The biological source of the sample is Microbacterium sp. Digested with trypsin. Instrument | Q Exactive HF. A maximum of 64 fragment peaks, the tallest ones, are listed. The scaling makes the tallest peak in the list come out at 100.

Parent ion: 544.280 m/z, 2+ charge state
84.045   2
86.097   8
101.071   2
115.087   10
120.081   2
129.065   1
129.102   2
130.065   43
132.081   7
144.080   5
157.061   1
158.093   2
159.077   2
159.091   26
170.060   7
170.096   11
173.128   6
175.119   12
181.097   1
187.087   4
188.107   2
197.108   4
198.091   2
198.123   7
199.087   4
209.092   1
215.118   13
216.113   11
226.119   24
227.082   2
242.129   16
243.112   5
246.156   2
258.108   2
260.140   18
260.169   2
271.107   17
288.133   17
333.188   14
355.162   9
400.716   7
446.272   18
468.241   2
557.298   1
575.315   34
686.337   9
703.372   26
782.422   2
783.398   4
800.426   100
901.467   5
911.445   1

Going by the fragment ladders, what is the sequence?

The precursor sits at m/z 544.280 with charge 2+, so the neutral mass is 1086.545 Da.

y-ion series, C-terminus onward, starting at 19.018 (water plus a proton):
y1 175.119: +156.101 = R
y2 246.156: +71.037 = A
y3 333.188: +87.032 = S
y4 446.272: +113.084 = L/I
y5 575.315: +129.043 = E
y6 703.372: +128.057 = Q
y7 800.426: +97.054 = P
y8 901.467: +101.041 = T
The last y ion falls 186.09 short of MH+, which corresponds to W

Calculated mass 1086.546 Da; matched peptide WTPQEISAR. The masses do not tell L from I, so that choice is not read from the ladders.

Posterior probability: 99%
Matched peaks: 175.119 (y1); 246.156 (y2); 333.188 (y3); 446.272 (y4); 575.315 (y5); 703.372 (y6); 800.426 (y7); 400.716 (y7(2+)); 901.467 (y8); 288.133 (b2); 158.093 (y1-NH3); 557.298 (y5-H2O); 782.422 (y7-H2O); 783.398 (y7-NH3); 260.140 (a2); 159.077 (internal-SA); 198.123 (internal-PQ-CO); 226.119 (internal-PQ); 258.108 (internal-QE); 355.162 (internal-PQE); 468.241 (internal-PQEI); 84.045 (E-H2O immonium); 86.097 (L/I immonium); 101.071 (Q immonium); 159.091 (W immonium)